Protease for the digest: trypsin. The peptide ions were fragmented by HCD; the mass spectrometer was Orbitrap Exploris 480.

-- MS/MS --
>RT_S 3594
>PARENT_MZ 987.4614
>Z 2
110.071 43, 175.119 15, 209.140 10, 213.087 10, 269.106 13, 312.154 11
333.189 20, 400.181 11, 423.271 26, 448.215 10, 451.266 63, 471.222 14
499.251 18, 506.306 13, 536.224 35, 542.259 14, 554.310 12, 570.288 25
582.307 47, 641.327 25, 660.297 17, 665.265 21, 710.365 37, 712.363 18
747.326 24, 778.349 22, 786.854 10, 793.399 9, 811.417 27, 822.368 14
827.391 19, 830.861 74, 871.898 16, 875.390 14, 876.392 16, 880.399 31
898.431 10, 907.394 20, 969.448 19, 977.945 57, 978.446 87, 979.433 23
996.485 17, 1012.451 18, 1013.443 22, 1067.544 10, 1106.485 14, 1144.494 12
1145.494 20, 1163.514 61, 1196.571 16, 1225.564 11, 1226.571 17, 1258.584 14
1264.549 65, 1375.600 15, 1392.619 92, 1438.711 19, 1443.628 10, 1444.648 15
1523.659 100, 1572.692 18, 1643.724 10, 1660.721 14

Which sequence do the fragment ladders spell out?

With m/z 987.4614 and charge 2+, the precursor has a neutral mass of 1972.908 Da.

Starting from water plus a proton (19.018), the y series reads from the C-terminus:
y1 175.119: +156.101 = R
y ion 536.224: +361.105 = an open gap
y ion 665.265: +129.041 = E
y ion 778.349: +113.084 = L/I
y ion 907.394: +129.045 = E
y ion 978.446: +71.052 = A
y ion 1106.485: +128.039 = Q
y ion 1163.514: +57.029 = G
y ion 1264.549: +101.035 = T
y ion 1392.619: +128.070 = Q
y ion 1523.659: +131.040 = M
y ion 1660.721: +137.062 = H
Spacing between the final y ion and MH+: 313.19 = an open gap

b ladder as read from the N-terminus, with a proton (1.007) as the base:
b ion 451.266: +450.259 = an open gap
b ion 582.307: +131.041 = M
b ion 710.365: +128.058 = Q
b ion 811.417: +101.052 = T
b ion 996.485: +185.068 = perhaps A + N, or G + Q (order unknown)
b ion 1196.571: +200.086 = perhaps A + E (order unknown)
b ion 1438.711: +242.140 = perhaps E + L/I, or K + N (order unknown)

These steps get as far as <313.19>HMQTGQAELE<361.105>R, leaving the gaps open. L = Leu or Ile.

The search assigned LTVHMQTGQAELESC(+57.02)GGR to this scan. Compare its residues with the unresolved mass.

313.19: LTV, 313.200 by calculation
361.105: SC(+57.02)GG, 361.106 by calculation
Calculated mass 1972.909 Da; observed 1972.908 Da.

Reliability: 0.99
Fragment ions: {"110.07": "Imm-H", "175.12": "y1", "269.11": "int HM", "423.27": "a4", "451.27": "b4", "536.22": "y5", "554.31": "a5", "582.31": "b5", "665.27": "y6", "710.37": "b6", "778.35": "y7", "793.40": "b7-H2O", "811.42": "b7", "830.86": "y15++", "871.90": "b16++", "880.40": "y16++", "907.39": "y8", "978.45": "y9", "996.49": "b9", "1067.54": "b10", "1106.49": "y10", "1145.49": "y11-H2O", "1163.51": "y11", "1196.57": "b11", "1264.55": "y12", "1375.60": "y13-NH3", "1392.62": "y13", "1438.71": "b13", "1523.66": "y14", "1660.72": "y15"}
Likely interfering peptide: ETVAGAGELMHQSPDDASR, 2+, precursor 985.95. Ions: y3 333.19, y4 448.22, y6 660.30, y7 747.33, y8 875.39